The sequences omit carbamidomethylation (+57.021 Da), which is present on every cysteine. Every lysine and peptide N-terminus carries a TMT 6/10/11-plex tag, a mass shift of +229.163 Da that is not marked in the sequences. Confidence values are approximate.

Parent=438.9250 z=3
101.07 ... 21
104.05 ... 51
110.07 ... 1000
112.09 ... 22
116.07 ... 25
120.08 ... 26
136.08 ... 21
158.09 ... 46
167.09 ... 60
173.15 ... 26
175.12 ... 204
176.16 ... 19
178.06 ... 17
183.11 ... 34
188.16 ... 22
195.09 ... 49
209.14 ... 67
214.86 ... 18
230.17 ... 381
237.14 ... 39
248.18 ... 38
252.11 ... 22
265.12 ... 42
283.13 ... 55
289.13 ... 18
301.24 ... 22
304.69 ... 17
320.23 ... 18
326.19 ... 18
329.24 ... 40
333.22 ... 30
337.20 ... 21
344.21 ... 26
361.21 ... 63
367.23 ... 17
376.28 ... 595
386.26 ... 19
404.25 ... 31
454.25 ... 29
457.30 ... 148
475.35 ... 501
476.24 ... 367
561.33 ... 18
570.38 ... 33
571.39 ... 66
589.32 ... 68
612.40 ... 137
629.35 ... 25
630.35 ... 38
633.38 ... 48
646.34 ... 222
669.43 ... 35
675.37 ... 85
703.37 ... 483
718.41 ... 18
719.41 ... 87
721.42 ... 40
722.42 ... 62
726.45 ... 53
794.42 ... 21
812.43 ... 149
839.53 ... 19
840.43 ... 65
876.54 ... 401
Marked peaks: 376.28 (y1), 475.35 (y2), 612.40 (y3), 669.43 (y4), 726.45 (y5), 839.53 (y6), 361.21 (b1), 476.24 (b2), 589.32 (b3), 646.34 (b4), 703.37 (b5), 840.43 (b6), 333.22 (a1), 561.33 (a3), 675.37 (a5), 812.43 (a6), 167.09 (internal GH-CO), 195.09 (internal GH), 209.14 (internal HV-CO), 237.14 (internal HV), 252.11 (internal GGH), 104.05 (M immonium), 110.07 (H immonium), 230.17 (cleaved tag)
Candidate: MDLGGHVK 99%
PTMs: only the fixed ones; Elemental formula: C52[13C]8H101N13[15N]2O15S; Explained intensity: 71%; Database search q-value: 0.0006; Protein: ERBB receptor feedback inhibitor 1 (ERRFI1, Q9UJM3); Residues: 445-452; Species: Homo sapiens

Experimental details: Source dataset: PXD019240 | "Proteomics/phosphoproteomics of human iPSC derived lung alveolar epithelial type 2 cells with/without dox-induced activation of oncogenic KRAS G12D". Biological source: Homo sapiens. Sample conditions: strain: iPSC line with NKX2-1 GFP and SFTPC tdTomato reporters; material: iPSC-derived alveolar epithelial type 2 cells; genotype: doxycycline-inducible KRAS G12D in AAVS1; extract: whole proteome; tmt mix: doxycycline vs vehicle. Proteins were digested with trypsin. Source instrument: Q Exactive HF-X. Note that fragments of known charge are reported as if singly charged.